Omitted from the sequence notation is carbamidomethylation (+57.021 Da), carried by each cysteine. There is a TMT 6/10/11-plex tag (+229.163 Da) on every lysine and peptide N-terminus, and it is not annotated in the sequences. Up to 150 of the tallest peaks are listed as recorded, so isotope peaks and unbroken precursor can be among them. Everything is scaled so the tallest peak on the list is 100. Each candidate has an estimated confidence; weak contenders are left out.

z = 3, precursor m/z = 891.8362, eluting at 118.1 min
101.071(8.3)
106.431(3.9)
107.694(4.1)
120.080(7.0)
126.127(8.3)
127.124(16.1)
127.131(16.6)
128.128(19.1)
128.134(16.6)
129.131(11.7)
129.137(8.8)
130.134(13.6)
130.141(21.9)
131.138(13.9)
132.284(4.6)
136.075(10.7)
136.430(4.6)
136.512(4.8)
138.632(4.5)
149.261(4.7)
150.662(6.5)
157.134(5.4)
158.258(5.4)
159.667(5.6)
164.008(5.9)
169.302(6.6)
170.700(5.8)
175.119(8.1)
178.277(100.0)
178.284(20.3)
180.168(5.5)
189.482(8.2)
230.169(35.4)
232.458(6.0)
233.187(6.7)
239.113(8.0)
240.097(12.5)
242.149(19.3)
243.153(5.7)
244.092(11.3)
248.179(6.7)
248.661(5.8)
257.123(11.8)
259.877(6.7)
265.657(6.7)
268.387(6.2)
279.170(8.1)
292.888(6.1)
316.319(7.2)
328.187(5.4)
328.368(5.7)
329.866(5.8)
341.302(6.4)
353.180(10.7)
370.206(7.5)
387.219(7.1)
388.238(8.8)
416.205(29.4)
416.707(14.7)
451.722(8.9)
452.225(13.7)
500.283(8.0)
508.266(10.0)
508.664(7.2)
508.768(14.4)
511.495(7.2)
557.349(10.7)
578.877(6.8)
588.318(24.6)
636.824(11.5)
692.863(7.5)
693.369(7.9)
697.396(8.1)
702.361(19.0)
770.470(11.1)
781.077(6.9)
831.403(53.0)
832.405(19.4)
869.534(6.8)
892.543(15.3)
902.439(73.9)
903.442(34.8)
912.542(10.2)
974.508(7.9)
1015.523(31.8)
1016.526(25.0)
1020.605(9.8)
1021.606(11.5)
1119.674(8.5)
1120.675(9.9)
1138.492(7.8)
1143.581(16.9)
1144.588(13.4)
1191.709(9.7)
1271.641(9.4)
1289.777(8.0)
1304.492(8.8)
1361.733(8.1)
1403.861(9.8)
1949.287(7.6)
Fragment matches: 279.17 -> y2, 1020.61 -> y7, 1119.67 -> y8, 1289.78 -> y10, 388.24 -> b2, 588.32 -> b4, 702.36 -> b5, 831.40 -> b6, 902.44 -> b7, 1015.52 -> b8, 1143.58 -> b9, 1271.64 -> b10, 370.21 -> LQQ internal, 101.07 -> Imm-Q, 120.08 -> Imm-F, 230.17 -> cleaved tag, 126.13 -> reporter, 127.12 -> reporter, 127.13 -> reporter, 128.13 -> reporter, 128.13 -> reporter, 129.13 -> reporter, 129.14 -> reporter, 130.13 -> reporter, 130.14 -> reporter, 131.14 -> reporter, 832.41 -> b6 M+1, 903.44 -> b7 M+1, 1016.53 -> b8 M+1, 1021.61 -> y7 M+1, 1120.68 -> y8 M+1, 1144.59 -> b9 M+1
Proposed sequence: SAAENEALQQLVAVQNKAAFL, probability 99%
PTMs: only the fixed ones; Formula: C113[13C]8H199N29[15N]2O36; Monoisotopic mass: 2672.4903 Da; Precursor mass error: -1.3 ppm; Matched intensity: 47%; Cleavages seen: 12 of 20; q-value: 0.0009; Observed mass: 2672.487 Da

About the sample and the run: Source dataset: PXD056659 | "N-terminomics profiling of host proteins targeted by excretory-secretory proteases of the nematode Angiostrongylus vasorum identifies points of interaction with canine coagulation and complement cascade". Species in the dataset: Canis lupus familiaris and Angiostrongylus vasorum. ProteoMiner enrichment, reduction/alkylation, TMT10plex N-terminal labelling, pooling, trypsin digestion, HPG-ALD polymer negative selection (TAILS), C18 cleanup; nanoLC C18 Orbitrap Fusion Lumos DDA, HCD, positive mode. Conditions of this sample: material: plasma (citrate); health: healthy; tmt channels: Angiostrongylus vasorum ESP-treated and PBS control, 5 dogs each; extract: post-polymer N-terminal peptides (TAILS). Peptides were produced with trypsin as the protease. MS2 spectra: HCD, acquired on Orbitrap Fusion Lumos.